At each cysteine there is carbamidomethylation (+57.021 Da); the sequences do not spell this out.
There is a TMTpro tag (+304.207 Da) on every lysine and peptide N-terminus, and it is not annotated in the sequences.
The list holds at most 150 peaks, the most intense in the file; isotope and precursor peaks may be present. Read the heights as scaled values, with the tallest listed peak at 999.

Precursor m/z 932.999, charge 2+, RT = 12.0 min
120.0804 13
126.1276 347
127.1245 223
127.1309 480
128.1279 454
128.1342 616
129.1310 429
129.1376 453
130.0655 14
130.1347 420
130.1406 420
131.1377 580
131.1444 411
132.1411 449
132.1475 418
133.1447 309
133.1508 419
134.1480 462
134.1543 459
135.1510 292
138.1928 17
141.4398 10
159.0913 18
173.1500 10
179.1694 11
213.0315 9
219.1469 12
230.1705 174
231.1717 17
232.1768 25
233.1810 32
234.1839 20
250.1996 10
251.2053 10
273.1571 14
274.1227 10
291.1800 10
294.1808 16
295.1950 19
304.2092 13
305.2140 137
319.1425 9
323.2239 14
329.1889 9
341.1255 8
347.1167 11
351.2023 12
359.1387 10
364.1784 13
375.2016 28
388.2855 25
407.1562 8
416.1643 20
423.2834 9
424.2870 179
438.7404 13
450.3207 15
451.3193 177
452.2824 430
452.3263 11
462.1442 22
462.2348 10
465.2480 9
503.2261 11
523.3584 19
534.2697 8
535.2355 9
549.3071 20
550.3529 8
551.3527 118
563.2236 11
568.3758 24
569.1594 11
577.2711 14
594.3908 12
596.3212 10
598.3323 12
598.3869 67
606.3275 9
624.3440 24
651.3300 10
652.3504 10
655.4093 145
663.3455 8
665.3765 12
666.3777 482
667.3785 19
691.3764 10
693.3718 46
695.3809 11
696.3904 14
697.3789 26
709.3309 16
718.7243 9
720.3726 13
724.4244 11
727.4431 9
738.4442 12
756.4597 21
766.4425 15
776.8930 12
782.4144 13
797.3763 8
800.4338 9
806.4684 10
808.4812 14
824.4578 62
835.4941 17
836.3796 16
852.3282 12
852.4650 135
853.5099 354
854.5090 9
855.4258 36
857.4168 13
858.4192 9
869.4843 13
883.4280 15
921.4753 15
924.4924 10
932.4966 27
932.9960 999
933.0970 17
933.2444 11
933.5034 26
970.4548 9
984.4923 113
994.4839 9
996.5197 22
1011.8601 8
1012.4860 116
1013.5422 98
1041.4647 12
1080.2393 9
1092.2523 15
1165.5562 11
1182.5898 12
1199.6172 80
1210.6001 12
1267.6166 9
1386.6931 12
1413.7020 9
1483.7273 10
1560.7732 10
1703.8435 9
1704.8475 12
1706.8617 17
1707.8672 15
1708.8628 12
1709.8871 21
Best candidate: FVDWCPTGFK (prob. 0.99)
Monoisotopic mass: 1863.9839 Da; Share of listed intensity explained: 89%; Cleavages seen: 9 of 9; Cleavage: one end was not made by the enzyme; Residues whose order the peaks leave open: none
Explained peaks: 120.0804 imm. F; 126.1276 reporter; 127.1245 reporter; 127.1309 reporter; 128.1279 reporter; 128.1342 reporter; 129.1310 reporter; 129.1376 reporter; 130.1347 reporter; 130.1406 reporter; 131.1377 reporter; 131.1444 reporter; 132.1411 reporter; 132.1475 reporter; 133.1447 reporter; 133.1508 reporter; 134.1480 reporter; 134.1543 reporter; 135.1510 reporter; 159.0913 imm. W; 305.2140 intact tag; 341.1255 int(CPT-H2O); 347.1167 int(WC); 359.1387 int(CPT); 424.2870 a1; 451.3193 y1; 452.2824 b1; 452.3263 y1 isotope; 462.1442 int(DWC); 523.3584 a2; 551.3527 b2; 598.3869 y2; 655.4093 y3; 666.3777 b3; 667.3785 b3 isotope; 738.4442 y4-H2O; 756.4597 y4; 824.4578 a4; 835.4941 y5-H2O; 852.4650 b4; 853.5099 y5; 854.5090 y5 isotope; 924.4924 precursor-NH3++; 932.9960 precursor++; 933.5034 precursor++ isotope; 984.4923 a5; 994.4839 b5-H2O; 996.5197 y6-NH3; 1012.4860 b5; 1013.5422 y6; 1182.5898 y7-NH3; 1199.6172 y7; 1210.6001 b7; 1267.6166 b8; 1413.7020 y9

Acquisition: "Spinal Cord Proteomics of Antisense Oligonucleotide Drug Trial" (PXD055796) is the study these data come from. Sample source (organism): Homo sapiens. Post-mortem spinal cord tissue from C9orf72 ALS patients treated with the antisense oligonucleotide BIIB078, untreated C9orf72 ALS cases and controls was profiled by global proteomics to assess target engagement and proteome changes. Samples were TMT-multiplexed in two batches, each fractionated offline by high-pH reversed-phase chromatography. The sample: run type: fraction series; material: spinal cord tissue; extract: high-pH reversed-phase peptide fraction; fraction: 24. The peptides result from digestion with trypsin. The fragmentation method was HCD, and the measurements were made on Orbitrap Astral.